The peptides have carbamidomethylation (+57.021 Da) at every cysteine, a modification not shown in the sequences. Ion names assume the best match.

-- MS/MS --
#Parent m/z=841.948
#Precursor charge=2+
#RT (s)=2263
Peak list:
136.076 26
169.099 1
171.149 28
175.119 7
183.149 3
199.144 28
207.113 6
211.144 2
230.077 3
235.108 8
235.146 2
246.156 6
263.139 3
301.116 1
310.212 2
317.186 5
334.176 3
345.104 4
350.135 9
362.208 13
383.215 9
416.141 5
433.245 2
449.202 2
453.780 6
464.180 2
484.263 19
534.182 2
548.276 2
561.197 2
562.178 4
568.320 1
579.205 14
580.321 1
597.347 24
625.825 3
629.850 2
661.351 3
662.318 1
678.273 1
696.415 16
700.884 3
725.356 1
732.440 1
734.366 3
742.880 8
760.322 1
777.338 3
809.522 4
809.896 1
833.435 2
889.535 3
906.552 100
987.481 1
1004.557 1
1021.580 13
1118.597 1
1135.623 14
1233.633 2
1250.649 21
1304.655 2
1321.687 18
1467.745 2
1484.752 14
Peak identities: y8+ at 906.552; a2+ at 171.149; b2+ at 199.144; imm. Y at 136.076; y5+ at 597.347; y11+ at 1250.649; y4+ at 484.263; y12+ at 1321.687; y6+ at 696.415; y10+ at 1135.623; y13+ at 1484.752; b3+ at 362.208; y9+ at 1021.580; int YAD at 350.135; y3+ at 383.215; y13++ at 742.880; int YA at 235.108; y1+ at 175.119; int YA-CO at 207.113; y8++ at 453.780; y2+ at 246.156; int ADND at 416.141; int DND at 345.104; b7+ at 777.338; y8-NH3+ at 889.535; y12++ at 661.351; y13-NH3++ at 734.366; int VYA at 334.176; int VY at 263.139; int DN at 230.077; y11++ at 625.825; int PI-CO at 183.149; int PI at 211.144; b4+ at 433.245; precursor-NH3++ at 833.435; int VYAD at 449.202; int PIV at 310.212; y11-NH3+ at 1233.633; int YADN at 464.180; b5+ at 548.276; int VY-CO at 235.146; y12-NH3+ at 1304.655; y10++ at 568.320; b7-NH3+ at 760.322; y10-NH3+ at 1118.597; y9-NH3+ at 1004.557; b9+ at 987.481; int ADN at 301.116; b6+ at 662.318; y5-NH3+ at 580.321
Peptide candidates: {"VVYADNDPIVLTHAR": "99%"}
PTMs: none | Formula: C75H119N21O23 | Intensity explained: 91% | Cleavages seen: 12 of 14 | Neutral mass: 1681.881 Da | Residues the ladder does not order: P8-I9

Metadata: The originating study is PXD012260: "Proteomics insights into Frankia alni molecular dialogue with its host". Species of origin: Frankia alni ACN14a. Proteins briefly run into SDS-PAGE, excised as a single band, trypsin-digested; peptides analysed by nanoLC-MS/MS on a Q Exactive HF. Recorded for this sample: strain: ACN14a. Proteins were cut into peptides with trypsin.